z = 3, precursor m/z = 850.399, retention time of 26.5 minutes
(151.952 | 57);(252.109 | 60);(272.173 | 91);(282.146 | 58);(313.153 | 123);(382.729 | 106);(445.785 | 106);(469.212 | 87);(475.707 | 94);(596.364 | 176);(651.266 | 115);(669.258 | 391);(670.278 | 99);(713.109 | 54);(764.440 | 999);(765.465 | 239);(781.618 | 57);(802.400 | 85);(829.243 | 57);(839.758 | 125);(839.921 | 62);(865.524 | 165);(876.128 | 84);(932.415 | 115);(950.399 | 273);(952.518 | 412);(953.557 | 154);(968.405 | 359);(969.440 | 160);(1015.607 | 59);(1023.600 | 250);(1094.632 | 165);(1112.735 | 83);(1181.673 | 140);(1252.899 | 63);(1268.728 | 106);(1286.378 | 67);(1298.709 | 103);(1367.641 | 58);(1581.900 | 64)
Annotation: 272.173 [y2 +PR], 764.440 [y7], 952.518 [y9 +ST], 252.109 [b2 +NH], 669.258 [b6], 968.405 [b9 +PTT], 950.399 [b9-H2O], 932.415 [b19-H2O 2+], 313.153 [internal SQP]
Possible sequences:
1) NHDSSQPTTPSQSSAASTPAPNLPR as its M+1 isotope - 50%
2) NHDSSQPTTPSQ[+0.9840]SSAASTPAPNLPR - 40%
From protein: Multivesicular body subunit 12B (MVB12B, Q9H7P6); Observed mass: 2548.175 Da (M+1 peak)

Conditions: Source species: Homo sapiens. Digested with trypsin. Fragmentation = HCD.